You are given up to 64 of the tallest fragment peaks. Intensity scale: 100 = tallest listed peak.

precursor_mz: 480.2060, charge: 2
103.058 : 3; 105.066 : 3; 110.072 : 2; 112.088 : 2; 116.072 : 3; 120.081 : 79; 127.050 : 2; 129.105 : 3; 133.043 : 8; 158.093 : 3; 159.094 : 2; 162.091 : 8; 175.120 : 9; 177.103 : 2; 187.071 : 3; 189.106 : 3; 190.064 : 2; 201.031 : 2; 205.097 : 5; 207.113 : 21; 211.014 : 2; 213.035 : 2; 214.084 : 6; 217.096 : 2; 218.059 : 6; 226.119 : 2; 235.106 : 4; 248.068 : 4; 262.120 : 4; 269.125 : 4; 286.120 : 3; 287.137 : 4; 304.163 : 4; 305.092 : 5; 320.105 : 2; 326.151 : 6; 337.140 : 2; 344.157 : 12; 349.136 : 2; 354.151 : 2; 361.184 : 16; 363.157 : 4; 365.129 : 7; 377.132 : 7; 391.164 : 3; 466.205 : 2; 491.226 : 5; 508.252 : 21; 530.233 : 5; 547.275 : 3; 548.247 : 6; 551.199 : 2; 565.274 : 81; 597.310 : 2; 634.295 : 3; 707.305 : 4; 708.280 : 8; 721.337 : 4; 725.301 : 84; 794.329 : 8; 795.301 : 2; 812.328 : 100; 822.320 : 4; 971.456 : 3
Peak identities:
- 175.120: y1 +R
- 304.163: y2 +E
- 361.184: y3 +G
- 508.252: y4 +F
- 565.274: y5 +G
- 725.301: y6 +C[Carbamidomethyl]
- 363.157: y6++
- 812.328: y7 +S
- 235.106: b2 +FS
- 158.093: y1-NH3
- 287.137: y2-NH3
- 344.157: y3-NH3
- 491.226: y4-NH3
- 548.247: y5-NH3
- 707.305: y6-H2O
- 708.280: y6-NH3
- 354.151: y6-H2O++
- 794.329: y7-H2O
- 795.301: y7-NH3
- 217.096: b2-H2O
- 377.132: b3-H2O
- 207.113: a2
- 177.103: internal GF-CO
- 187.071: internal GE
- 190.064: internal C[Carbamidomethyl]G-CO
- 205.097: internal GF
- 218.059: internal C[Carbamidomethyl]G
- 248.068: internal SC[Carbamidomethyl]
- 262.120: internal GFG
- 305.092: internal SC[Carbamidomethyl]G
- 365.129: internal C[Carbamidomethyl]GF
- 391.164: internal GFGE
- 112.088: Imm-R-NH3
- 120.081: Imm-F
- 133.043: Imm-C(cam)
Shortlist: {"FSC[Carbamidomethyl]GFGER": "99%"}
Theoretical neutral mass: 958.3967 Da
Precursor error: +0.8 ppm
Bond coverage: 7 of 7
Neutral mass: 958.397 Da
Order not fixed by the main ion series: none

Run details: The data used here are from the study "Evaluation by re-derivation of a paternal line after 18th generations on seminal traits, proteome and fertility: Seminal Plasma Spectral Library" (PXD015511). The sample is from Oryctolagus cuniculus. Sample conditions: strain: paternal line R; material: seminal plasma; extract: 1D SDS-PAGE gel slices, in-gel trypsin digest. The digesting enzyme was trypsin. Acquisition was done on TripleTOF 5600.